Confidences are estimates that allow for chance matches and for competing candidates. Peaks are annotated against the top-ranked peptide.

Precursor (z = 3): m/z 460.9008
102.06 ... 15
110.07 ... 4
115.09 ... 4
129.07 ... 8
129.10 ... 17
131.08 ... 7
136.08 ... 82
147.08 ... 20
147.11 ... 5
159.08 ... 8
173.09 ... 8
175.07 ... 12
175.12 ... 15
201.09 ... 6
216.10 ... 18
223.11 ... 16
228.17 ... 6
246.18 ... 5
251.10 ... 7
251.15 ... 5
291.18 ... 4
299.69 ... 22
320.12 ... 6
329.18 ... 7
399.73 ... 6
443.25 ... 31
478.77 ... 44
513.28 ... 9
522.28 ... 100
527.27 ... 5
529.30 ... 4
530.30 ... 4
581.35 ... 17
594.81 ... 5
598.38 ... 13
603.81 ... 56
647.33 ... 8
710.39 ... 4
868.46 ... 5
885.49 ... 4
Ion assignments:
175.12: y1
598.38: y5
299.69: y5 2+
399.73: y7 2+
885.49: y8
443.25: y8 2+
478.77: y9 2+
522.28: y10 2+
603.81: y11 2+
647.33: y12 2+
175.07: b2
581.35: y5-NH3
291.18: y5-NH3 2+
710.39: y6-NH3
868.46: y8-NH3
513.28: y10-H2O 2+
594.81: y11-H2O 2+
320.12: b3-H2O
147.08: a2
131.08: int SA-CO
159.08: int SA
173.09: int AE-CO
201.09: int AE
223.11: int SY-CO
251.10: int SY
102.06: imm(E)
136.08: imm(Y)
Match: SSYSASAEPARVR
How sure: 99%
Alternative assignments: n/a
Chemical formula: C57H93N19O21; Theoretical neutral mass: 1379.6793 Da; Mass error: +0.9 ppm; Source protein: Enoyl-[acyl-carrier-protein] reductase, mitochondrial (MECR, Q9BV79); Residues: 32-44; Observed mass: 1379.681 Da

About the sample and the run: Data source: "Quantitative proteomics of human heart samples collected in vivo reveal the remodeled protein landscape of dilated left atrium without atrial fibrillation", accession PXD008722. Taxon: Homo sapiens. Conditions of this sample: material: right atrium biopsy; clinical group: mitral valve regurgitation; fraction: 6. Proteins were digested with trypsin. Instrument used: Q Exactive. Fragmentation used: HCD.